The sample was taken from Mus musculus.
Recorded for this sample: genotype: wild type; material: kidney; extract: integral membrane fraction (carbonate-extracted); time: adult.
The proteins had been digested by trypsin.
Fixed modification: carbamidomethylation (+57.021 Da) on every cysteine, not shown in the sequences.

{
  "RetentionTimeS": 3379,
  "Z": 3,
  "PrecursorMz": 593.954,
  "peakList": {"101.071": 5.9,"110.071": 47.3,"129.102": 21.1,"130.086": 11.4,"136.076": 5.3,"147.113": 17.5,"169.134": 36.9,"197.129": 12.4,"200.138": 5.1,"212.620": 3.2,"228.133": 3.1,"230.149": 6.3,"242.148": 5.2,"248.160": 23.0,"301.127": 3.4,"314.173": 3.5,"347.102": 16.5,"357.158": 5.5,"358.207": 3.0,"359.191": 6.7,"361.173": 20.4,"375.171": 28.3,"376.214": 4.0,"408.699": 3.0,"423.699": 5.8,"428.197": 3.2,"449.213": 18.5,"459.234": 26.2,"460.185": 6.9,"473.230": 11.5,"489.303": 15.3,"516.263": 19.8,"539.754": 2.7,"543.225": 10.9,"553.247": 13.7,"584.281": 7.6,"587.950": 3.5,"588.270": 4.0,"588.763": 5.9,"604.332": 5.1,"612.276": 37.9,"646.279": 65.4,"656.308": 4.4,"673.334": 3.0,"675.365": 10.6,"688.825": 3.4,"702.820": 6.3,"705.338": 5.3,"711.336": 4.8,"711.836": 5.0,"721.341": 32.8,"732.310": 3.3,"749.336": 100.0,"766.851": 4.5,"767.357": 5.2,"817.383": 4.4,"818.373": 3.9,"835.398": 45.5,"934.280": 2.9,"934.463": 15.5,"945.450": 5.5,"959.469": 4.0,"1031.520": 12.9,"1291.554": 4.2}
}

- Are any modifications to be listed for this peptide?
  No, none.

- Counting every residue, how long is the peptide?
  14 residues in total.

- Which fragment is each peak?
  147.113 -> y1 +K, 248.160 -> y2 +T, 376.214 -> y3 +Q, 489.303 -> y4 +L, 604.332 -> y5 +D, 675.365 -> y6 +A, 835.398 -> y7 +C, 934.463 -> y8 +V, 1031.520 -> y9 +P, 516.263 -> y9^2+, 449.213 -> b3 +RYE, 612.276 -> b4 +Y, 749.336 -> b5 +H, 375.171 -> b5^2+, 423.699 -> b6^2+ +P, 945.450 -> b7 +V, 473.230 -> b7^2+, 553.247 -> b8^2+ +C, 588.763 -> b9^2+ +A, 1291.554 -> b10 +D, 646.279 -> b10^2+, 702.820 -> b11^2+ +L, 766.851 -> b12^2+ +Q, 817.383 -> b13^2+ +T, 129.102 -> y1-H2O, 130.086 -> y1-NH3, 230.149 -> y2-H2O, 358.207 -> y3-H2O, 359.191 -> y3-NH3, 818.373 -> y7-NH3, 732.310 -> b5-NH3, 584.281 -> a4, 721.341 -> a5, 587.950 -> prec-H2O^3+, 588.270 -> prec-NH3^3+, 169.134 -> int. PV-CO, 197.129 -> int. PV, 242.148 -> int. LQ, 301.127 -> int. YH, 347.102 -> int. CAD, 357.158 -> int. PVC, 428.197 -> int. PVCA, 460.185 -> int. CADL, 543.225 -> int. PVCAD, 656.308 -> int. PVCADL, 101.071 -> imm(Q), 110.071 -> imm(H), 136.076 -> imm(Y), 767.357 -> b12^2+ 13C

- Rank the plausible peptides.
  {"RYEYHPVCADLQTK": "firm"}

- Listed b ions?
  b3, b4, b5, b6, b7, b8, b9, b10, b11, b12 and b13.

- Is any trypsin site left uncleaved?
  1, located after R1.

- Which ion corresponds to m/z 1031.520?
  The identity of the m/z 1031.520 peak is y9: the last 9 residues (PVCADLQTK), charge 1+.